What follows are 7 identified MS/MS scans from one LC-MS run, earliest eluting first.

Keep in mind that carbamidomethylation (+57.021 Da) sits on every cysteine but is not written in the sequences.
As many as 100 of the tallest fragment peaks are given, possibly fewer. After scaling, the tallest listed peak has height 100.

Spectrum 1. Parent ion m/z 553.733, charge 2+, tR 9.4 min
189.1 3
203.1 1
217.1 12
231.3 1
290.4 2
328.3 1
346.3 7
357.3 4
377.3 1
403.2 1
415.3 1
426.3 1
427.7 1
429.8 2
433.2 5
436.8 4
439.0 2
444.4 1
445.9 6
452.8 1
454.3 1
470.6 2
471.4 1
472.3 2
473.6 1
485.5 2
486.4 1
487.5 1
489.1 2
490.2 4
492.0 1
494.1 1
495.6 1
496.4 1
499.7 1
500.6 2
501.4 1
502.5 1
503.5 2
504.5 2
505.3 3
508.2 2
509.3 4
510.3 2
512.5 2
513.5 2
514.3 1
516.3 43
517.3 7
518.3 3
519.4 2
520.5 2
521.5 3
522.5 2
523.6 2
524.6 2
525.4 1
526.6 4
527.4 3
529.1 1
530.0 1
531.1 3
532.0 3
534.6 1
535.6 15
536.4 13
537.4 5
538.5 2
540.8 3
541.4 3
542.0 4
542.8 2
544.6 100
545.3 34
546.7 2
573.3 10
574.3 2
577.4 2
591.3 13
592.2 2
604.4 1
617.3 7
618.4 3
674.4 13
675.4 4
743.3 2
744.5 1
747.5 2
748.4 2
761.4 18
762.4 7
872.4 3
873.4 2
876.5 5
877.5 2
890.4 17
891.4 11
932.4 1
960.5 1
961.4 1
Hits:
- SEESGTPEDR (confidence 0.99)
Modifications: none | Calculated mass: 1105.4524 Da | Explained intensity: 58% | Neutral mass: 1105.451 Da | Stretches of unproven order: S1-E2, P7-R10
Fragment annotation:
precursor-18^2	544.6
y4	516.3
y7	761.4
y8	890.4
b6	591.3
y6	674.4
b2	217.1
y8 13C	891.4
b6-18	573.3
y5	617.3
y7 13C	762.4
b3	346.3
y4 13C	517.3
b4	433.2
y6 13C	675.4
b5	490.2
y5 13C	618.4
a2	189.1
y8-18	872.4
b5-18	472.3
y7-18	743.3
b6-18 13C	574.3
b6 13C	592.2

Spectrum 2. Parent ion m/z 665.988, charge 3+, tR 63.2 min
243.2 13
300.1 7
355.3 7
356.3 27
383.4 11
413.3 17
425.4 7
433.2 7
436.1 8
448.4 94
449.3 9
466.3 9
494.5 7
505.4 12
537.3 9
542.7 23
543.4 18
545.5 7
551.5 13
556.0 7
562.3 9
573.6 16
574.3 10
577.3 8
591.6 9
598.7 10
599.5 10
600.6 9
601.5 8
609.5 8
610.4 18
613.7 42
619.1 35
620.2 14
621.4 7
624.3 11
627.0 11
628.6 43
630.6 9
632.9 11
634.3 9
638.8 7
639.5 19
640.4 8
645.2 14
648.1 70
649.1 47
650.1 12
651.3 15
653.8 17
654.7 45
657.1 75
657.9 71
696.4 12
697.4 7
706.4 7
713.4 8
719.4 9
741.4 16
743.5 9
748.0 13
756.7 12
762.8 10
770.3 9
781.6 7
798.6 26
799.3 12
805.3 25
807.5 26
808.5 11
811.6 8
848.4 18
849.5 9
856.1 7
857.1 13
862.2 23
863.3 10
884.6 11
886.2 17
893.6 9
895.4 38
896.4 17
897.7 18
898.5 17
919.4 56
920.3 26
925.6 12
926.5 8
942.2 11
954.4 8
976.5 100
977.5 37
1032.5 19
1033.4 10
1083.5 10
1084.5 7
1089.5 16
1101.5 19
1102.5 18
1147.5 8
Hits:
- IAVVTTDGETNPGGADSYTK (confidence 0.99)
Modifications: none | Calculated mass: 1994.9433 Da | Explained intensity: 29% | Neutral mass: 1994.942 Da | Stretches of unproven order: A2-V3, D7-E9, P12-G13, A15-T19
Fragment annotation:
y9^2	448.4
b14^2	657.1
b14-18^2	648.1
b13^2	628.6
y9	895.4
y8 or y16-18^2	798.6
y16^2	807.5
b11	1101.5
y9 13C	896.4
y7	741.4
b11^2	551.5
y17^2	857.1
y10^2	505.4
b19^2	925.6
b4	383.4
y19^2	942.2
b10^2	494.5
y11^2	556.0
a4	355.3
y14^2	706.4

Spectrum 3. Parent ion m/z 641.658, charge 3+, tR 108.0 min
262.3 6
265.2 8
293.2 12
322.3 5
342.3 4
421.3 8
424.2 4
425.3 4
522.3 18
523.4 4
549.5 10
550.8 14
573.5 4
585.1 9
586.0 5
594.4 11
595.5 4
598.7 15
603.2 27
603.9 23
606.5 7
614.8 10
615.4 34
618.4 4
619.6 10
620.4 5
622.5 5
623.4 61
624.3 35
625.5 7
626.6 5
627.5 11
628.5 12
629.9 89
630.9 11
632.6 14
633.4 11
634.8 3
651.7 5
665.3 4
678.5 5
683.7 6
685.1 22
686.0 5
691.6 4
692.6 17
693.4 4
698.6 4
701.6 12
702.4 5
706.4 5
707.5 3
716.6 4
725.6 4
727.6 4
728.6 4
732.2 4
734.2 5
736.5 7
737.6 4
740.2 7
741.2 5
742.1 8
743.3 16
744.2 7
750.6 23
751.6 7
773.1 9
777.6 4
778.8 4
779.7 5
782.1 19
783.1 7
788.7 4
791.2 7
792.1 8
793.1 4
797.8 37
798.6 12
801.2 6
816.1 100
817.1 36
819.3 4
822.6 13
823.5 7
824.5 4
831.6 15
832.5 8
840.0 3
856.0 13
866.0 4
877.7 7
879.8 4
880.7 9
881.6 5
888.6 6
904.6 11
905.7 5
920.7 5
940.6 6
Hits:
- FNVLEHGSTDSLTTVFR (confidence 0.99)
Modifications: none | Calculated mass: 1921.9534 Da | Explained intensity: 19% | Neutral mass: 1921.952 Da | Stretches of unproven order: F1-N2, L4-E5, H6-D10, F16-R17
Fragment annotation:
y5	623.4
b5	603.2
y14^2	782.1
y4	522.3
y15^2	831.6
b10^2	550.8
b13^2	701.6
b11^2	594.4
y14-18^2	773.1
y3	421.3
y6	736.5
y2	322.3
y4 13C	523.4

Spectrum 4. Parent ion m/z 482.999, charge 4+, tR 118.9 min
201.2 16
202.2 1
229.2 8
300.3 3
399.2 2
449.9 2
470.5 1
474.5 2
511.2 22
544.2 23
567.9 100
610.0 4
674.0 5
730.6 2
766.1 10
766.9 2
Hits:
- DIAVAIQDYIHEEEKR (confidence 0.90)
Modifications: none | Calculated mass: 1927.9640 Da | Explained intensity: 96% | Neutral mass: 1927.967 Da | Stretches of unproven order: D1-I2, D8-R16
Fragment annotation:
y14^3	567.9
y13^3 or y4-17	544.2
y12^3	511.2
a2	201.2
y12^2	766.1
b2	229.2
y10^2	674.0
y9^2	610.0
b3	300.3
y11^2	730.6
b4	399.2

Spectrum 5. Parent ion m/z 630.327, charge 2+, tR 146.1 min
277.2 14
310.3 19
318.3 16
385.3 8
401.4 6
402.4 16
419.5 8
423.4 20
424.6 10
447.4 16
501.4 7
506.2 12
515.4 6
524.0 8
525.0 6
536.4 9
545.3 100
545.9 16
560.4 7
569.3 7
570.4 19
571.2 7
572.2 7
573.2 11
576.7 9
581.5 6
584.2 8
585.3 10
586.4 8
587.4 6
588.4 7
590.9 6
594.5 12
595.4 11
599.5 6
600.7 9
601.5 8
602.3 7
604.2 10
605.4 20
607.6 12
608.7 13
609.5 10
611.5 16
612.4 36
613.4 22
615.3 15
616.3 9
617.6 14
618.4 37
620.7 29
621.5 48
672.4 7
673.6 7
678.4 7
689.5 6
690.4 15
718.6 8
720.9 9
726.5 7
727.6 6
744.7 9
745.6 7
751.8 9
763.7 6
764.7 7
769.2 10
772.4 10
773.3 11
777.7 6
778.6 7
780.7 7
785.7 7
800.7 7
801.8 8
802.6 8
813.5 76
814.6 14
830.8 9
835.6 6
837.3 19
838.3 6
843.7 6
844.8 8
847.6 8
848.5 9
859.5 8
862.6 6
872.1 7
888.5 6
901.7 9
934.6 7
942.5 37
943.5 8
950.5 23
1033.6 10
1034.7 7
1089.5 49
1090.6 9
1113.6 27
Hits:
- GIFEWGFLYK (confidence 0.99)
Modifications: none | Calculated mass: 1258.6386 Da | Explained intensity: 42% | Neutral mass: 1258.639 Da | Stretches of unproven order: G1-I2, W5-G6
Fragment annotation:
y8^2	545.3
y6	813.5
y8	1089.5
precursor-18^2	621.5
y7	942.5
b9	1113.6
b8	950.5
y3	423.4
y4	570.4
b7	837.3
y2	310.3
b4	447.4
b3	318.3
b5-18	615.3
b6	690.4
y6 13C	814.6
y8 13C	1090.6
y7 13C	943.5
b6-18	672.4
y4 13C	571.2
b7 13C	838.3

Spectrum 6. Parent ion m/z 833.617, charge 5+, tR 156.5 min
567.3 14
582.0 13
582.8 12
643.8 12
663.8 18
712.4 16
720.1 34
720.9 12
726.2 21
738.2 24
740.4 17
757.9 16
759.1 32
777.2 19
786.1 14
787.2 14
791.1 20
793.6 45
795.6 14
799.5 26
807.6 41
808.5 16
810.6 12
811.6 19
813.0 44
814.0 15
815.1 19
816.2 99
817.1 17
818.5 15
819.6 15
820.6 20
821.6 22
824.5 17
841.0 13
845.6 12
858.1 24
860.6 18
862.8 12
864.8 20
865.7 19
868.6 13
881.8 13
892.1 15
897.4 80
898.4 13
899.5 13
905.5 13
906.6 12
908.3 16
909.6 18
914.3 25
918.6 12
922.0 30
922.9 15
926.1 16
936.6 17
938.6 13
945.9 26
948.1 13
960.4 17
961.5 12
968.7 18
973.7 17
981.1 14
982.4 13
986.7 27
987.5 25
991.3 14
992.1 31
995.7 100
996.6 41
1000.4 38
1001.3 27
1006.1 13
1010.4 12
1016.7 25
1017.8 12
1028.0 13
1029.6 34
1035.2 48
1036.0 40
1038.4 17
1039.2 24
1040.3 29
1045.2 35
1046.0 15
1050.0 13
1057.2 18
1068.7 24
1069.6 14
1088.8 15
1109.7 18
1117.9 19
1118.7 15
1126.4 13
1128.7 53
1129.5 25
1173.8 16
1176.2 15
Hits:
- SIGPLVFVFTGSGNVSQGAQEVFQEFPHEYIEPESLPK (confidence 0.90)
Modifications: none | Calculated mass: 4163.0528 Da | Explained intensity: 19% | Neutral mass: 4163.049 Da | Stretches of unproven order: S1-V6, F7-F9, G11-V15, S16-A19, Q20-E21, F23-E25, P27-I31, E32-K38
Fragment annotation:
y16^2	995.7
y23^3	897.4
y28^3	1035.2
y13^2	793.6
y17^2	1045.2
y12^2	720.1
y7	799.5
b9	960.4
y19^2	1173.8
b6	567.3
b9 13C	961.5

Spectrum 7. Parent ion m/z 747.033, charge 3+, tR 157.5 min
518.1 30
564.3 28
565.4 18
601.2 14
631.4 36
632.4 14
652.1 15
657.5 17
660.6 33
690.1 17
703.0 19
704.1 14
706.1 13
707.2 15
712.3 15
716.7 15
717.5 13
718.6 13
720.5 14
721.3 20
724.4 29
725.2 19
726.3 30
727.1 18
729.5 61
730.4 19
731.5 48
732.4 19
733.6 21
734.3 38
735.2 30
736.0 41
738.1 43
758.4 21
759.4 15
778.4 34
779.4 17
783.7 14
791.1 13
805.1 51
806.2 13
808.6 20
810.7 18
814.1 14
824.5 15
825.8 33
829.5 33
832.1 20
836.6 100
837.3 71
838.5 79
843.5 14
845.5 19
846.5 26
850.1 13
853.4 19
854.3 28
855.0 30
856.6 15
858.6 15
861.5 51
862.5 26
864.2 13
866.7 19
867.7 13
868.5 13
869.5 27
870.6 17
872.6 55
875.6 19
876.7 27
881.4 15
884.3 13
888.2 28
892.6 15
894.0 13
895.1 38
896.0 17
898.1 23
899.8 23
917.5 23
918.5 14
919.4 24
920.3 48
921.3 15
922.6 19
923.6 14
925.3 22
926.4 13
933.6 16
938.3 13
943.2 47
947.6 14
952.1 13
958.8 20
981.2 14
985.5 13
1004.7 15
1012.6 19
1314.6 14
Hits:
- SDDFVCPVPIALFFINGDGR (confidence 0.90)
Modifications: only the fixed ones | Calculated mass: 2238.0779 Da | Explained intensity: 23% | Neutral mass: 2238.077 Da | Stretches of unproven order: S1-F4, P7-V8, P9-L12, N16-D18, G19-R20
Fragment annotation:
y15^2	838.5
b14^2	805.1
b15^2	861.5
b13^2	731.5
b8	920.3
y6	631.4
y7	778.4
y12^2	660.6
b6	724.4
b5	564.3
y16^2	888.2
y14^2	758.4
y7 13C	779.4
b18^2	1004.7
b8 13C	921.3
y6 13C	632.4
b12	1314.6

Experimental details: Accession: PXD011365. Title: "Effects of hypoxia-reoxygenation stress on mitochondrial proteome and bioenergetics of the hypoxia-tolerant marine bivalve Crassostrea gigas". The specimen is from Magallana gigas. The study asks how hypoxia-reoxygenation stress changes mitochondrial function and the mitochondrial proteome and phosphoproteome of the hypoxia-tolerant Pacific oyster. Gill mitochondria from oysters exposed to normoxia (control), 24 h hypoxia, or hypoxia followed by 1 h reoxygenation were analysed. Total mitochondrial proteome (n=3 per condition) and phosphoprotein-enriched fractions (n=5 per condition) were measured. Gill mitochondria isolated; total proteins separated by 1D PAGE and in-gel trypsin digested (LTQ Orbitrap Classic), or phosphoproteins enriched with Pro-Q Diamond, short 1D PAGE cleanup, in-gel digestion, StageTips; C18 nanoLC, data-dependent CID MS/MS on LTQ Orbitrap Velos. Sample conditions: material: gill mitochondria; extract: phosphoprotein-enriched mitochondrial proteins. For digestion, trypsin was used. Dissociation method: CID. Fragment m/z values are accurate only to about 0.5.